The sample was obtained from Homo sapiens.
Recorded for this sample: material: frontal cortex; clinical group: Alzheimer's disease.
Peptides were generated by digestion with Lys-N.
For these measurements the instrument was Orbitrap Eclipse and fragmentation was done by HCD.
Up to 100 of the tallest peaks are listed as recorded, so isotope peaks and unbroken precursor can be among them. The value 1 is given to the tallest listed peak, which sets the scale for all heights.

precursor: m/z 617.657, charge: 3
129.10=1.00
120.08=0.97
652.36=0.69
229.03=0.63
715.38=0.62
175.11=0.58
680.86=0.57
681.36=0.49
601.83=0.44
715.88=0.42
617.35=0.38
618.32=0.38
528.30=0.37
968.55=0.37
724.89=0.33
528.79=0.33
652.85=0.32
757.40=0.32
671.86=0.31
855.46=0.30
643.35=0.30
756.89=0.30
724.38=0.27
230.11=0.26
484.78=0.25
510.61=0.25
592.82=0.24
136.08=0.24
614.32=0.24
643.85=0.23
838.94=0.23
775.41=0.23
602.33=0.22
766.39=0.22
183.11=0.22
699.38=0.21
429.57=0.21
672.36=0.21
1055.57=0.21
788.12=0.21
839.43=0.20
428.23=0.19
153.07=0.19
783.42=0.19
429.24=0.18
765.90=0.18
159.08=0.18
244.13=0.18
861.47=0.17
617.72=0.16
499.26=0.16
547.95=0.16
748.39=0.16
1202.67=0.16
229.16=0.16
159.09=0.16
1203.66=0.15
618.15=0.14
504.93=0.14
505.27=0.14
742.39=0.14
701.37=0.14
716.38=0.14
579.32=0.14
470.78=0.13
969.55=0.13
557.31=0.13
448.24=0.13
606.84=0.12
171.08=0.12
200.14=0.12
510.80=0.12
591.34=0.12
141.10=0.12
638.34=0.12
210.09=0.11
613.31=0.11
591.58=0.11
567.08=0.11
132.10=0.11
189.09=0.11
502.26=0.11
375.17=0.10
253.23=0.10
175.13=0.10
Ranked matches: {"KDERVNLLSFTGSTQVG": 0.99}
Modifications: none
Share of listed intensity explained: 51%
Protein: Alpha-aminoadipic semialdehyde dehydrogenase (ALDH7A1, P49419)
Neutral mass: 1849.949 Da
Labelled peaks: 120.08 [imm(F)], 652.36 [b11++], 715.38 [b13-H2O++], 175.11 [y2], 680.86 [b12++], 681.36 [b12++ M+1], 601.83 [b10++], 715.88 [b13-H2O++ M+1], 528.30 [b9++], 968.55 [b8], 671.86 [b12-H2O++], 855.46 [b7], 643.35 [b11-H2O++], 724.38 [b13++], 230.11 [internal-TQ], 484.78 [b8++], 592.82 [b10-H2O++], 643.85 [b11-H2O++ M+1], 838.94 [b15++], 602.33 [b10++ M+1], 766.39 [b14-NH3++], 672.36 [b12-H2O++ M+1], 1055.57 [b9], 839.43 [b15++ M+1], 428.23 [b7++], 765.90 [b14-H2O++], 159.08 [internal-TG], 244.13 [b2], 499.26 [internal-ERVN], 1202.67 [b10], 742.39 [b6], 716.38 [b13-H2O++ M+2], 969.55 [b8 M+1], 171.08 [internal-ST-H2O], 189.09 [internal-ST]